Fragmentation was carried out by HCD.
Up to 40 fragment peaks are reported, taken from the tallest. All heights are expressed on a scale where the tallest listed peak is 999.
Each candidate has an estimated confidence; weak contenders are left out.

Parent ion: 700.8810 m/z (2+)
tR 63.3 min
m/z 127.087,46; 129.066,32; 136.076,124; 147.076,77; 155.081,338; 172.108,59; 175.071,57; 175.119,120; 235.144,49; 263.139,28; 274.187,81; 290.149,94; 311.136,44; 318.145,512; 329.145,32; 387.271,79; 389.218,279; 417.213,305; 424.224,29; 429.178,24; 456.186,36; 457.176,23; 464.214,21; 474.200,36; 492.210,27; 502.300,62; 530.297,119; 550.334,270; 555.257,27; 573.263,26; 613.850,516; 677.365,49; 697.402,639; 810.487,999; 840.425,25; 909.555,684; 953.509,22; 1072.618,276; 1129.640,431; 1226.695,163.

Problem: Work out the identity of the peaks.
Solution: {"y1 +R": 175.119, "y2 +V": 274.187, "y3 +L": 387.271, "y4 +Y": 550.334, "y5 +F": 697.402, "y6 +L": 810.487, "y7 +V": 909.555, "y8 +Y": 1072.618, "y9 +G": 1129.640, "y10 +P": 1226.695, "y10²⁺": 613.850, "b2 +SS": 175.071, "b4 +PG": 329.145, "b5 +Y": 492.210, "b4-H2O": 311.136, "b5-H2O": 474.200, "b6-H2O": 573.263, "a2": 147.076, "a5": 464.214, "internal-PG-CO": 127.087, "internal-PG": 155.081, "internal-YV-CO": 235.144, "internal-YV": 263.139, "internal-PGY": 318.145, "internal-PGYV": 417.213, "internal-LFY": 424.224, "internal-PGYVL": 530.297, "internal-PGYVLF": 677.365, "Imm-Y": 136.076}

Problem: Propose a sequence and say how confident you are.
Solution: SSPGYVLFYLVR, probability 0.99

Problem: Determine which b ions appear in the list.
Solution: b2, b4 and b5.

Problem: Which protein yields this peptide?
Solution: Protein FAN (NSMAF, Q92636), residues 393 to 404.

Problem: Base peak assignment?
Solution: The ion observed at m/z 810.487 is y6. It represents the last 6 residues (LFYLVR), charge 1+.

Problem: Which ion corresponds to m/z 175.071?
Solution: The ion at m/z 175.071 is b2, corresponding to the first 2 residues (SS), charge 1+.